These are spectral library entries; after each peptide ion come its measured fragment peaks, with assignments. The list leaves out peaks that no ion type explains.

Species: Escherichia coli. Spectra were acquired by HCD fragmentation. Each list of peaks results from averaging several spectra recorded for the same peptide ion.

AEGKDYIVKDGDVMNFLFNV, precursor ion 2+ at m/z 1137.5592
201.09	181	b2
214.12	176	y2-H2O
215.10	180	y2-NH3
232.13	453	y2
379.20	276	y3
393.16	216	MNF internal
501.23	406	b5
664.30	514	b6
777.38	851	b7
818.40	332	b15²⁺
876.45	999	b8
891.93	495	b16²⁺
948.47	445	b17²⁺
1101.56	205	b10-H2O
1291.63	345	b12
1390.69	358	b13
1398.68	369	y12
1497.76	294	y13
1521.74	343	b14
1635.78	296	b15
1782.86	338	b16
1895.94	349	b17
ID confidence: almost certain